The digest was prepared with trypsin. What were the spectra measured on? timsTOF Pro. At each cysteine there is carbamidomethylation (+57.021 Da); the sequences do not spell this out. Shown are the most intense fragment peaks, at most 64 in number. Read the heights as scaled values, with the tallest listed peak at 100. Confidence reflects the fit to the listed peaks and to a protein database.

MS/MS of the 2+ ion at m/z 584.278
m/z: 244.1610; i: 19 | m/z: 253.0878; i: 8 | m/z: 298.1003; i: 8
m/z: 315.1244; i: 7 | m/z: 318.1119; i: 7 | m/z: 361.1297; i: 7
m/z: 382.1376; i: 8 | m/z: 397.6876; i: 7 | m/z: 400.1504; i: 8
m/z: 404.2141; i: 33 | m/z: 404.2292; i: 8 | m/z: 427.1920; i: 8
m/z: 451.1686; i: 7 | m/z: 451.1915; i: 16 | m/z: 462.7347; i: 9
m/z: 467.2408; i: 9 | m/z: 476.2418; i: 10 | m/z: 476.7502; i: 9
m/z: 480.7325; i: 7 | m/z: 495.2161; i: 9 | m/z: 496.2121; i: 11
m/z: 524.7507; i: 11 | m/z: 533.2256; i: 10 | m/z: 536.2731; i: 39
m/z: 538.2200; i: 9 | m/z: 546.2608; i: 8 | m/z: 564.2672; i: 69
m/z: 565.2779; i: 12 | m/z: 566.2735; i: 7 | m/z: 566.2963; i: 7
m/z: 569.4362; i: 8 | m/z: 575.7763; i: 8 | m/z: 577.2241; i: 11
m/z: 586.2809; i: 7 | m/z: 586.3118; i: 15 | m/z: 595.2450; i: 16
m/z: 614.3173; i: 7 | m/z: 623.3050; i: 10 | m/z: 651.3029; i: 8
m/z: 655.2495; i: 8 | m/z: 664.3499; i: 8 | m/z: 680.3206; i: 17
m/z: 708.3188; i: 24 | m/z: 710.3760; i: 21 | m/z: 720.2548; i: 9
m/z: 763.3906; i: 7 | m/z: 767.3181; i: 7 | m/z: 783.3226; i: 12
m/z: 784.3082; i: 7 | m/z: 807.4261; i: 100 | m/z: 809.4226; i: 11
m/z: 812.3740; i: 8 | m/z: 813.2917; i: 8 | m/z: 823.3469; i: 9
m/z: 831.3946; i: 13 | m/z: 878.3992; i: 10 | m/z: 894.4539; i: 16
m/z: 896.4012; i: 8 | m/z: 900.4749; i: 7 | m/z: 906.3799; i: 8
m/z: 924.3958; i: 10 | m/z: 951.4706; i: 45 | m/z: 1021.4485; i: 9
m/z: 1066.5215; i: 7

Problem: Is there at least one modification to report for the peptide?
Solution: Yes, the peptide is modified: deamidation on N2.

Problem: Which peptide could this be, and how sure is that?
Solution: TN[Deamidated]GSPSEHLPK (98%)

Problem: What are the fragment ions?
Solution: 244.1610: y2 | 710.3760: y6 | 807.4261: y7 | 404.2141: y7^2 | 894.4539: y8 | 951.4706: y9 | 476.2418: y9^2 | 1066.5215: y10 | 361.1297: b4 | 924.3958: b9 | 1021.4485: b10 | 467.2408: y9-H2O^2 | 524.7507: y10-H2O^2 | 906.3799: b9-H2O | 896.4012: a9 | 575.7763: precursor-NH3^2 | 564.2672: int(PSEHL)